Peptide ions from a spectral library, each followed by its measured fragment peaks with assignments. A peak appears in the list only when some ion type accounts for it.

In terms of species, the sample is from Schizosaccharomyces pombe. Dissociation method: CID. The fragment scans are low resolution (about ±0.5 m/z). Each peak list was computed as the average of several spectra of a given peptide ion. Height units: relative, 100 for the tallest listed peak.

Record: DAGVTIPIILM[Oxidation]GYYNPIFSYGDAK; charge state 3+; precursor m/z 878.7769
539.30	11	b6-H2O
553.30	4	y5
556.40	6	y10++
557.20	15	b6
640.30	10	y6
747.80	5	y13++
762.30	5	b14++
787.40	9	y7
819.40	4	b15++
821.50	9	y14++
934.60	9	y16++
997.50	19	y9
998.40	10	y9 iso1
1039.70	100	y18++
1096.20	7	y19++
1111.40	13	y10
1112.50	4	y10 iso1
1146.80	42	y20++
1151.60	6	b21++
1209.30	5	b22++
1244.60	5	b23++
1274.50	9	y11
Reliability: 0.99